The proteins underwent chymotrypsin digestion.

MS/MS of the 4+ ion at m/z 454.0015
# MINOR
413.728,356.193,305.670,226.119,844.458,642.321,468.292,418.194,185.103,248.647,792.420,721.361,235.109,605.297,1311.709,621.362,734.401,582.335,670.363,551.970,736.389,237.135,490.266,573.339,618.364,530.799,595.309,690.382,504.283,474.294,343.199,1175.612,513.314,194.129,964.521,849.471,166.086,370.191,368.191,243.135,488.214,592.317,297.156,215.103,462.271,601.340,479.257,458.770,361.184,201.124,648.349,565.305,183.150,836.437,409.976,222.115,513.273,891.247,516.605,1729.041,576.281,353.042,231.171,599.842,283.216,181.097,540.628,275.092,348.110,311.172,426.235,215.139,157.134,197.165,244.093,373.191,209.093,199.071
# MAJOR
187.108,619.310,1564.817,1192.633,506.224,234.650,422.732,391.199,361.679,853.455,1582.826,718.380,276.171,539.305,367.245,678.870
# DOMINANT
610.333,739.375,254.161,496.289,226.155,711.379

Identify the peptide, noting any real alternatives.
1) PRIENEPKLDFKDVL: confident

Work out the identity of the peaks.
y2 = 231.171; y4 = 474.294; y5 = 621.362; y6 = 736.389; y7 = 849.471; b2 = 254.161; b3 = 367.245; b4 = 496.289; b4++ = 248.647; b5 = 610.333; b5++ = 305.670; b6 = 739.375; b6++ = 370.191; b8 = 964.521; b9++ = 539.305; b10 = 1192.633; b12++ = 734.401; b13 = 1582.826; y6-H2O = 718.380; b2-NH3 = 237.135; b5-H2O = 592.317; b5-NH3++ = 297.156; b6-H2O = 721.361; b6-H2O++ = 361.184; b6-NH3++ = 361.679; b9-NH3++ = 530.799; b10-NH3 = 1175.612; b13-H2O = 1564.817; a4 = 468.292; a5 = 582.335; a6 = 711.379; int(DV-CO) = 187.108; int(DV) = 215.103; int(IE-CO) = 215.139; int(PK) = 226.155; int(IE) = 243.135; int(EN) = 244.093; int(FK) = 276.171; int(KDV) = 343.199; int(DFK) = 391.199; int(FKDV) = 490.266; int(KLDF) = 504.283; int(DFKD) = 506.224; int(PKLDF) = 601.340

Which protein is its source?
GMP reductase (gmpr-1, O16294), residues 2 to 16.